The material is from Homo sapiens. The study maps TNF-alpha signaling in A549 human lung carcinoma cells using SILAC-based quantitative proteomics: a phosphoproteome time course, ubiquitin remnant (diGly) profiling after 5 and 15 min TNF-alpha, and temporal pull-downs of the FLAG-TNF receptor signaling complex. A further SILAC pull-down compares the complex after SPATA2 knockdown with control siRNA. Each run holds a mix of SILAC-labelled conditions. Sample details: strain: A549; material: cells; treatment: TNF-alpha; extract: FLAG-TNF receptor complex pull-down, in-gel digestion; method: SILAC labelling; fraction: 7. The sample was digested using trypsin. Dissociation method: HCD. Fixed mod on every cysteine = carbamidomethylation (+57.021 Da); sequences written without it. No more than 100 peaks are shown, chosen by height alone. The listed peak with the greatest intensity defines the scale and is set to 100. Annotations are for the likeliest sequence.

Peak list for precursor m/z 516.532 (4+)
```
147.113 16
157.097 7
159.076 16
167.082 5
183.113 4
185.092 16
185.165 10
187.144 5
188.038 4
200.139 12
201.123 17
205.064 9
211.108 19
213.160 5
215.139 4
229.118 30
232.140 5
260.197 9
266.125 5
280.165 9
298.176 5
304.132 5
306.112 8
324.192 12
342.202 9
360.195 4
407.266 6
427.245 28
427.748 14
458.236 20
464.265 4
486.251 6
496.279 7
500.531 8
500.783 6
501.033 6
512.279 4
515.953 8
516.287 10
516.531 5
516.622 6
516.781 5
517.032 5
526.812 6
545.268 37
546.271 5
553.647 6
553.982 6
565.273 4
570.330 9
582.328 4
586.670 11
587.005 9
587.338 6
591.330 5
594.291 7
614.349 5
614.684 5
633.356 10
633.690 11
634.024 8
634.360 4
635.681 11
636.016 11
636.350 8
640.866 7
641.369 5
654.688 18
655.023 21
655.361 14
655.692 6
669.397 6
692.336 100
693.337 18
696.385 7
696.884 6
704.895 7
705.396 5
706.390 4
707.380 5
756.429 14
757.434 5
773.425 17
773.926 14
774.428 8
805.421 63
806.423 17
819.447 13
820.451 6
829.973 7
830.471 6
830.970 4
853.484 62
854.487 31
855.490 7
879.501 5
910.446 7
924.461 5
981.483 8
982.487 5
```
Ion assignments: y1 (147.11) | y2 (260.20) | y3 (407.27) | y4 (570.33) | y5 (669.40) | y6 (756.43) | y7 (853.48) | y7^2 (427.25) | y9^2 (526.81) | y10^2 (591.33) | y11^2 (640.87) | y12^2 (704.90) | y13^2 (773.43) | y14^2 (829.97) | y14^3 (553.65) | y15^2 (879.50) | y15^3 (586.67) | y16^3 (635.68) | y17^3 (654.69) | b2 (159.08) | b3 (306.11) | y10-H2O^2 (582.33) | y12-NH3^2 (696.39) | parent-CH4SO^4 (500.53) | parent-NH3^4 (512.28) | parent^4 (516.53) | internal-GM(ox)V (304.13) | internal-M(ox)VI (360.20) | internal-PSVYF (594.29) | internal-PSVYFI (707.38) | y7^2 iso1 (427.75) | parent-CH4SO^4 iso1 (500.78) | parent-CH4SO^4 iso2 (501.03) | parent^4 iso1 (516.78) | parent^4 iso2 (517.03) | y14^3 iso1 (553.98) | y15^3 iso1 (587.01) | y15^3 iso2 (587.34) | y16^3 iso1 (636.02) | y16^3 iso2 (636.35) | y11^2 iso1 (641.37) | y17^3 iso1 (655.02) | y17^3 iso2 (655.36) | y17^3 iso3 (655.69) | y12-NH3^2 iso1 (696.88) | y12^2 iso1 (705.40) | y6 iso1 (757.43) | y13^2 iso1 (773.93) | y13^2 iso2 (774.43) | y14^2 iso1 (830.47) | y14^2 iso2 (830.97) | y7 iso1 (854.49) | y7 iso2 (855.49)
Candidates:
* TGM(ox)VIHQVEAKPSVYFIK - 0.99
Molecular formula: C95H151N23O26S | Theoretical neutral mass: 2062.0921 Da | Matched intensity: 47% | Bond coverage: 16 of 17 | Precursor neutral mass: 2062.099 Da | Order not shown by the fragments: A10-K11